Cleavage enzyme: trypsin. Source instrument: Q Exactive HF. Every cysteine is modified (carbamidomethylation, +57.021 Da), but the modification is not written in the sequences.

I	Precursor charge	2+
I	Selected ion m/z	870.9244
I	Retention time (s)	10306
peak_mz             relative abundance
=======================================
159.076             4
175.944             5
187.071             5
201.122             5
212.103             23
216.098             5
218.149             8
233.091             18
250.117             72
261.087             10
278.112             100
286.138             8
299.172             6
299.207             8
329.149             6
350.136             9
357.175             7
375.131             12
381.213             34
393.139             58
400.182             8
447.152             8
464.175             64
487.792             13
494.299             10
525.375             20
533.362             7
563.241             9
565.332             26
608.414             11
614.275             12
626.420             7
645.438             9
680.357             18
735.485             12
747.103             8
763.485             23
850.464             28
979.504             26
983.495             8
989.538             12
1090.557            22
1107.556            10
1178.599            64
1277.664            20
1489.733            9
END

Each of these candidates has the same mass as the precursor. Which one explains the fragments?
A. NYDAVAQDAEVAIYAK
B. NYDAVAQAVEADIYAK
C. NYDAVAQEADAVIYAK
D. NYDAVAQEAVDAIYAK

Answer: D

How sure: very high
Fragment ions: [(159.076, "internal DA-CO"), (187.071, "internal DA"), (201.122, "y2-NH3"), (218.149, "y2"), (250.117, "a2"), (261.087, "b2-NH3"), (278.112, "b2"), (286.138, "internal DAV"), (299.172, "internal VAQ"), (357.175, "internal DAVA"), (375.131, "b3-H2O"), (381.213, "y3"), (393.139, "b3"), (400.182, "internal AQEA"), (447.152, "b4-NH3"), (464.175, "b4"), (494.299, "y4"), (563.241, "b5"), (565.332, "y5"), (680.357, "y6"), (850.464, "y8"), (979.504, "y9"), (1107.556, "y10"), (1178.599, "y11"), (1277.664, "y12")]